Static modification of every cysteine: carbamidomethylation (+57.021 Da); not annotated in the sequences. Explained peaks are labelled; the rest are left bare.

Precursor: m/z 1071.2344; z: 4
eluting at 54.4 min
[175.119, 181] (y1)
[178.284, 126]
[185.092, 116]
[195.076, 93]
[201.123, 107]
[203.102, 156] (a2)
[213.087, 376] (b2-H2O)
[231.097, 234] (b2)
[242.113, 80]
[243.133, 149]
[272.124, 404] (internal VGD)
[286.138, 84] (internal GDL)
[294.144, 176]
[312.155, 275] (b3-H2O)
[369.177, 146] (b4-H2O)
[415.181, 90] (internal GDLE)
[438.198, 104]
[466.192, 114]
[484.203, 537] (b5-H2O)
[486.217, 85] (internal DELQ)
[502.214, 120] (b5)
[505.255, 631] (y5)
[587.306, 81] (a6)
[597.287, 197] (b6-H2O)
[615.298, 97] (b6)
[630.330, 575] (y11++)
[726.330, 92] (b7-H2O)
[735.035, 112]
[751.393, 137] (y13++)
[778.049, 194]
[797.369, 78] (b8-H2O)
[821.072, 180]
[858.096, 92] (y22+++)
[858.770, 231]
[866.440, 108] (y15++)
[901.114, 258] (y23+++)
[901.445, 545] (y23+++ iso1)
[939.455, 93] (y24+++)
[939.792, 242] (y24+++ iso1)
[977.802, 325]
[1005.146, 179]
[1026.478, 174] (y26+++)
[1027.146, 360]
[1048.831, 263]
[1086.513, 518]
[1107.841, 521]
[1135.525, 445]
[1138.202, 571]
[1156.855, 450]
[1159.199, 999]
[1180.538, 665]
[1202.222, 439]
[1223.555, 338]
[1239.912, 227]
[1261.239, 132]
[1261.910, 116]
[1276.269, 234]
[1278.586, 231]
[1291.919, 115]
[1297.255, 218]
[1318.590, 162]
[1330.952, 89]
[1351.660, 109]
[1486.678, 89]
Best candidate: ETVGDLEAM(+15.99)NEM(+15.99)NDELQENARETELELREQLDMAGAR, good
Mods: oxidation on M9 and oxidation on M12
Formula: C171H281N51O71S3
Calculated mass: 4280.9108 Da
Backbone bonds with an ion: 12 of 36
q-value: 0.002
Organism: Homo sapiens
Neutral mass: 4280.908 Da

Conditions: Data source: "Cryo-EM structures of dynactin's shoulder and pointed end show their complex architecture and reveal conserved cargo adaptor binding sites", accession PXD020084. The biological source of the sample is Homo sapiens. The sample: run type: fraction series; material: purified dynactin complex from brain; treatment: BS3 crosslinking; dose: 1.5 mM BS3; time: 2 hours crosslinking at 4 °C; extract: peptide size exclusion crosslink enrichment; fraction: SEC fraction 9. Proteins were subjected to digestion with trypsin. Acquisition instrument: Orbitrap Fusion Lumos.